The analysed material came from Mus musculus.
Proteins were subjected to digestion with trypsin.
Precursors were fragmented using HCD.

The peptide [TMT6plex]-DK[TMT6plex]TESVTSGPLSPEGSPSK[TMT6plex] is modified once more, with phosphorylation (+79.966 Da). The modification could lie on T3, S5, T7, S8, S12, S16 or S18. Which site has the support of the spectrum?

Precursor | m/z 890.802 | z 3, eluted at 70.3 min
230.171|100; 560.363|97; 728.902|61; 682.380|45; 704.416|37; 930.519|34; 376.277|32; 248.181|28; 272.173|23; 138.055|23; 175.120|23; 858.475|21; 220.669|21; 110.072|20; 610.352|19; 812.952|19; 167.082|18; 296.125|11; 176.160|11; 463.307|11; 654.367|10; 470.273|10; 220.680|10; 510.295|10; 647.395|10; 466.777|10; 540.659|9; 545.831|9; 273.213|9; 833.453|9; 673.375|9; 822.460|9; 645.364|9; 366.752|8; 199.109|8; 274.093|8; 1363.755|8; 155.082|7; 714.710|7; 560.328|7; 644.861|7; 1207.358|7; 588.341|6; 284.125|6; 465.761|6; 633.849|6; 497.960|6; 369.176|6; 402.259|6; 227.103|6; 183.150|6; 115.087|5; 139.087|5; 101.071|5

The modification lies on S12, hence [TMT6plex]-DK[TMT6plex]TESVTSGPLS[Phospho]PEGSPSK[TMT6plex]. Take b9²⁺ at 682.380 and b9 at 1363.755: this evidence fits S12 and not S8. A fit to y4 at 647.395, y5 at 704.416 and y7 at 930.519 is obtained with S12 and not with S16. A fit to b7²⁺ at 610.352, b9²⁺ at 682.380 and b9 at 1363.755 is obtained with S12 and not with T7.

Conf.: confident
Ions assigned: 376.277 y1, 463.307 y2, 560.363 y3, 647.395 y4, 704.416 y5, 833.453 y6, 930.519 y7, 465.761 y7²⁺, 402.259 b3²⁺, 466.777 b4²⁺, 510.295 b5²⁺, 610.352 b7²⁺, 1363.755 b9, 682.380 b9²⁺, 272.173 y3-NH3²⁺, 633.849 y11-H3PO4²⁺, 644.861 b8-H2O²⁺, 673.375 b9-H2O²⁺, 155.082 GP internal, 199.109 PE-CO internal, 227.103 PE internal, 284.125 PEG internal, 230.171 cleaved tag, 645.364 b8-H2O²⁺ iso1